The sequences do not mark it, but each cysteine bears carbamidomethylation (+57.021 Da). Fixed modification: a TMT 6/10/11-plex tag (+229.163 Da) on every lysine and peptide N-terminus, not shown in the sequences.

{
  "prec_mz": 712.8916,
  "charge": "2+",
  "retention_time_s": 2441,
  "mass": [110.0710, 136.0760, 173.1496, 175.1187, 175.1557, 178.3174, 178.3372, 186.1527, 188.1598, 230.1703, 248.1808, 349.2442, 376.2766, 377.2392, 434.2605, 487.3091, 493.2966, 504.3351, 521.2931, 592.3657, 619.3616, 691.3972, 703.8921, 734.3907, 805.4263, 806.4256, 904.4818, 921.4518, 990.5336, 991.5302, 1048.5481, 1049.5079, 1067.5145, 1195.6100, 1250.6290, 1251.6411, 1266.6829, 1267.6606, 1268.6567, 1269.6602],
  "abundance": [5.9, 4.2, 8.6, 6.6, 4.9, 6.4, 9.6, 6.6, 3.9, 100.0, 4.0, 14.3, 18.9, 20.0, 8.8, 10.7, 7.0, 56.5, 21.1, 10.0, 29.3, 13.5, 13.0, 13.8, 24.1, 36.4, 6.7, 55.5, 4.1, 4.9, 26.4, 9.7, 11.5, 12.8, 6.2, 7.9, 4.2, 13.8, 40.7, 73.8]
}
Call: FGSVADDQK
Assignment confidence: firm
Modified residues: only the fixed ones
Elemental formula: C57[13C]8H103N13[15N]2O20
Theoretical neutral mass: 1423.7713 Da
Matched intensity: 66%
Cleavages seen: 8 of 8
Order not fixed by the main ion series: none
Peak labels: cleaved tag (230.1703) | a1 (349.2442) | y1 (376.2766) | b1 (377.2392) | b2 (434.2605) | y2-NH3 (487.3091) | a3 (493.2966) | y2 (504.3351) | b3 (521.2931) | y3 (619.3616) | b5 (691.3972) | precursor-H2O²⁺ (703.8921) | y4 (734.3907) | y5 (805.4263) | b6 (806.4256) | b7 (921.4518) | y7 (991.5302) | y8 (1048.5481) | b8 (1049.5079)

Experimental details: The sample material stems from Homo sapiens. Conditions of this sample: material: cultured cells. Cleavage enzyme: trypsin. Instrument: Orbitrap Fusion Lumos, HCD.